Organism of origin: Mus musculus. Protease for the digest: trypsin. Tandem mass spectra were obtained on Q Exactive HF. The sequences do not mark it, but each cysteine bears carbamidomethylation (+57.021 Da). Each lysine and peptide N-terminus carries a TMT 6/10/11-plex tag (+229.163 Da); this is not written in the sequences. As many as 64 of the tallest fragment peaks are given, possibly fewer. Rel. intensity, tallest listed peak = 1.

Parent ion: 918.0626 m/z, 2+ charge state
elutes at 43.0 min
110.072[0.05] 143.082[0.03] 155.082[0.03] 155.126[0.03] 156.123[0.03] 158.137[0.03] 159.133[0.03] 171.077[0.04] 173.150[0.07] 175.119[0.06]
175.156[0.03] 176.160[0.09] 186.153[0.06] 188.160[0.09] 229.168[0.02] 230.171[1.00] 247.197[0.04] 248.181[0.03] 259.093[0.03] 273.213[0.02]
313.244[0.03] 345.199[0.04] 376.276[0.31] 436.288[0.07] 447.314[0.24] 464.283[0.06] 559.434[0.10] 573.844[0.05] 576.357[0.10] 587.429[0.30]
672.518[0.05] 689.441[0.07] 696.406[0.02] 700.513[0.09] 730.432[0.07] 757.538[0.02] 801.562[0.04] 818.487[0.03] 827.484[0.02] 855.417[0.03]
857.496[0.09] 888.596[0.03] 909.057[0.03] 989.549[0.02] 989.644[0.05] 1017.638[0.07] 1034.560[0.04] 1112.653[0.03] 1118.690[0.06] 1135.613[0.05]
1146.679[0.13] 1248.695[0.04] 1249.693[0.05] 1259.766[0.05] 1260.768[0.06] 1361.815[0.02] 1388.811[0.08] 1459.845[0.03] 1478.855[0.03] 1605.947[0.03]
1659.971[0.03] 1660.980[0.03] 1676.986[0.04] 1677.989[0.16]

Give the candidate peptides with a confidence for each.
KLTSEEIEAK - near certain, 99%

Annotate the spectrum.
cleaved tag = 230.171; internal EE = 259.093; y1 = 376.276; y2 = 447.314; a1 = 559.434; b6(2+) = 573.844; y3 = 576.357; b1 = 587.429; a2 = 672.518; y4 = 689.441; b2 = 700.513; b9(2+) = 730.432; b3 = 801.562; y5 = 818.487; b4 = 888.596; precursor-18(2+) = 909.057; a5 = 989.644; b5 = 1017.638; y7 = 1034.560; a6 = 1118.690; y8 = 1135.613; b6 = 1146.679; y9 = 1248.695; y9 M+1 = 1249.693; b7 = 1259.766; b7 M+1 = 1260.768; b8 = 1388.811; b9 = 1459.845

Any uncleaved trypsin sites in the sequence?
The enzyme failed to cut after K1, giving a count of 1.